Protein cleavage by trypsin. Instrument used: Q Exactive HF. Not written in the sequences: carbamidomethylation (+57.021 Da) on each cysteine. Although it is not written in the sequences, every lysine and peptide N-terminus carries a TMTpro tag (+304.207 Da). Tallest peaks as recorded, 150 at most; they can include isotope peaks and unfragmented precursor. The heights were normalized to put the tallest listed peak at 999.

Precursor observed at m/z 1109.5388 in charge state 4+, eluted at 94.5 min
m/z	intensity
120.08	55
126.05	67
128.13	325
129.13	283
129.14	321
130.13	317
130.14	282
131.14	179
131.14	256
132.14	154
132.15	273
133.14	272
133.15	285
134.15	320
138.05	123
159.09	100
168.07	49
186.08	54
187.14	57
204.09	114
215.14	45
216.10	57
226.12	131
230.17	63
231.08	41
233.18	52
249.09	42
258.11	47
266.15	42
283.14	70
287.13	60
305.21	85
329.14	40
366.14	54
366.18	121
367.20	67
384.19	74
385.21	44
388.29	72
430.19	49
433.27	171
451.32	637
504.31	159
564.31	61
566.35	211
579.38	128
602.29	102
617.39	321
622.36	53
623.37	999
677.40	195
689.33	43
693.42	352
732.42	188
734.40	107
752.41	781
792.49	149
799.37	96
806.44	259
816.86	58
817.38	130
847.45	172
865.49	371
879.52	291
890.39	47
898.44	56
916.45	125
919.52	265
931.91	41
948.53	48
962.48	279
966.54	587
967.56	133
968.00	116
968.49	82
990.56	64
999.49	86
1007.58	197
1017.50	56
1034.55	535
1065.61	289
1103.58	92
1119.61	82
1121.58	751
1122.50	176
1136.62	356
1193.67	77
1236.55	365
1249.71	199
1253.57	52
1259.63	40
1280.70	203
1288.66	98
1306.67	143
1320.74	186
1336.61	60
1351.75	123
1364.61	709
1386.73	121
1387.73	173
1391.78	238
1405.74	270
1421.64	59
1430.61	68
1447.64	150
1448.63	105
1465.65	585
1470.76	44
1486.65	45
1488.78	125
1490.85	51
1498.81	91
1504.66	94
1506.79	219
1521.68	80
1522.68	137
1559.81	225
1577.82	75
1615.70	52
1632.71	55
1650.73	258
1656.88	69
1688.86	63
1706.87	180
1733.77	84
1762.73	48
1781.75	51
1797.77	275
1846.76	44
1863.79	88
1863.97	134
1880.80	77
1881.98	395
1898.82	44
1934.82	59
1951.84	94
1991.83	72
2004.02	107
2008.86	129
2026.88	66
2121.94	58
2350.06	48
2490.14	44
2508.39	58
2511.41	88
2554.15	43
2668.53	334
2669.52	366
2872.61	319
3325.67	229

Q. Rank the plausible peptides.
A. QAIDDDCNQTGQM(+15.99)TAGLLDWPQGTFASQVTLEGDK
Match confidence: secure, 99%
Other possibilities: n/a

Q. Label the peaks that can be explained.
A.
451.32	y(1) +K
566.35	y(2) +D
623.37	y(3) +G
752.41	y(4) +E
865.49	y(5) +L
966.54	y(6) +T
1065.61	y(7) +V
1193.67	y(8) +Q
1280.70	y(9) +S
1351.75	y(10) +A
1498.81	y(11) +F
1656.88	y(13) +GT
1881.98	y(15) +PQ
433.27	b(1) +Q
504.31	b(2) +A
617.39	b(3) +I
732.42	b(4) +D
847.45	b(5) +D
962.48	b(6) +D
1122.50	b(7) +C
1236.55	b(8) +N
1364.61	b(9) +Q
1465.65	b(10) +T
1522.68	b(11) +G
1650.73	b(12) +Q
1797.77	b(13) +M(+15.99)
1898.82	b(14) +T
2026.88	b(16) +AG
2554.15	b(20)
734.40	y(4)-H2O
948.53	y(6)-H2O
1863.97	y(15)-H2O
1447.64	b(10)-H2O
1504.66	b(11)-H2O
1632.71	b(12)-H2O
1733.77	b(13)-CH4SO
1880.80	b(14)-H2O
1951.84	b(15)-H2O
2008.86	b(16)-H2O
2121.94	b(17)-H2O
2350.06	b(19)-H2O
2490.14	b(20)-CH4SO
1336.61	a(9)
187.14	int TL-CO
215.14	int TL
216.10	int SQ
226.12	int PQ
231.08	int M(+15.99)T-H2O
249.09	int M(+15.99)T
283.14	int PQG
287.13	int QTG
384.19	int PQGT
602.29	int PQGTFA
120.08	immonium F
159.09	immonium W
305.21	tag ion
128.13	reporter
129.13	reporter
129.14	reporter
130.13	reporter
130.14	reporter
131.14	reporter
131.14	reporter
132.14	reporter
132.15	reporter
133.14	reporter
133.15	reporter
134.15	reporter
1448.63	b(10)-H2O M+1

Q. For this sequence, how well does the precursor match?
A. Error in ppm: +0.5 (calculated m/z 1109.5383).